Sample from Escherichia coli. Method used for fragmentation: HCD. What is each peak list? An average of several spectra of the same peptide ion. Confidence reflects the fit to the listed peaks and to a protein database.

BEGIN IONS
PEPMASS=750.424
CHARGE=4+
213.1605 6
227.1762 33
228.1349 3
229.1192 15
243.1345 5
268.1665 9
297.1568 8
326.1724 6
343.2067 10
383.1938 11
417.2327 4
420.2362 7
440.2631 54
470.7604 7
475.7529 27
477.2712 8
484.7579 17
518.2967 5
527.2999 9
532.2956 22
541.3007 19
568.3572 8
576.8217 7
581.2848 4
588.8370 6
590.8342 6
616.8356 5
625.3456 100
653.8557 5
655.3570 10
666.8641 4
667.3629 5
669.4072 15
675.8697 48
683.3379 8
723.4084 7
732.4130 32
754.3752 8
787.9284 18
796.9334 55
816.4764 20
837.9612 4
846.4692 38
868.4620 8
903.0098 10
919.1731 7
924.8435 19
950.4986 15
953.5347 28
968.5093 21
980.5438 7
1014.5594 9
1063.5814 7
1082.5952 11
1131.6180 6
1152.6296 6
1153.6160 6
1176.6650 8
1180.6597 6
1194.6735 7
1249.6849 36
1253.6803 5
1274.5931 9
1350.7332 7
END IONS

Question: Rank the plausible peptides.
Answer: ILPAVDKGDALTLVELTPAQHFTKPPAR, probability 99%

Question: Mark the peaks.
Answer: 213.1605 -> int LV, 227.1762 -> b2, 229.1192 -> int VE, 243.1345 -> int EL, 268.1665 -> int PAV, 297.1568 -> int PAQ, 343.2067 -> y3, 383.1938 -> int PAVD, 417.2327 -> y11+++, 440.2631 -> y4, 477.2712 -> y8++, 532.2956 -> y9-H2O++, 541.3007 -> y9++, 568.3572 -> y5, 576.8217 -> y10++, 581.2848 -> int PAQHF, 588.8370 -> b12-H2O++, 616.8356 -> y11-NH3++, 625.3456 -> y11++, 666.8641 -> y12-H2O++, 667.3629 -> y12-NH3++, 669.4072 -> y6, 675.8697 -> y12++, 723.4084 -> y13-H2O++, 732.4130 -> y13++, 787.9284 -> y14-H2O++, 796.9334 -> y14++, 816.4764 -> y7, 837.9612 -> y15-NH3++, 846.4692 -> y15++, 903.0098 -> y16++, 924.8435 -> y26+++, 953.5347 -> y8, 980.5438 -> b10, 1063.5814 -> y9-H2O, 1131.6180 -> y21++, 1152.6296 -> y10, 1153.6160 -> y10 13C, 1176.6650 -> b12-H2O, 1194.6735 -> b12, 1249.6849 -> y11, 1350.7332 -> y12

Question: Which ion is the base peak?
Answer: Ion y11++ is the peak at m/z 625.3456: the last 11 residues (PAQHFTKPPAR), charge 2+.

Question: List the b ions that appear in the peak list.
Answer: b2, b10 and b12.